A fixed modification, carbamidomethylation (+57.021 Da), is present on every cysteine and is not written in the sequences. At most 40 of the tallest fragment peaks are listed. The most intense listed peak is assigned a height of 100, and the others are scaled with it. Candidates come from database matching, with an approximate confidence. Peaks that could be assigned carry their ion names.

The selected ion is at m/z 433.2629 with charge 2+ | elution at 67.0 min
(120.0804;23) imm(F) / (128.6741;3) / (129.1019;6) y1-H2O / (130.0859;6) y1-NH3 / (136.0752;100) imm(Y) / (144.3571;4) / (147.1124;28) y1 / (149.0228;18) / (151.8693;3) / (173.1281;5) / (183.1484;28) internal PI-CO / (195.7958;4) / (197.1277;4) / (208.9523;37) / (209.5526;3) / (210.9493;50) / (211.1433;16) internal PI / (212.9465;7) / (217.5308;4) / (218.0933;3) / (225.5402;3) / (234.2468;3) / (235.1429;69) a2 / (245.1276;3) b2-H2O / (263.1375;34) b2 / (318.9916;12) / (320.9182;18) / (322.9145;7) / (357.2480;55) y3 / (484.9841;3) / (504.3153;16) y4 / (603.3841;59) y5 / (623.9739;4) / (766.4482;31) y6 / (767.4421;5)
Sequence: VYVFPIK (confidence 99%)
Modifications: none | Formula: C45H68N8O9 | Monoisotopic mass: 864.5109 Da | Precursor error: +0.4 ppm | Cleavages seen: 5 of 6 | Measured neutral mass: 864.511 Da

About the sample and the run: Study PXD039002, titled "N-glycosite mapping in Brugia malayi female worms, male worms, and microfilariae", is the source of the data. Sample origin: Brugia malayi. Sample details: material: whole worms; time: adult female; treatment: PNGase F deglycosylation in 18O water; extract: total tryptic peptides (no enrichment). Enzyme used for proteolysis: trypsin. The peptide ions were fragmented by HCD; the mass spectrometer was Q Exactive.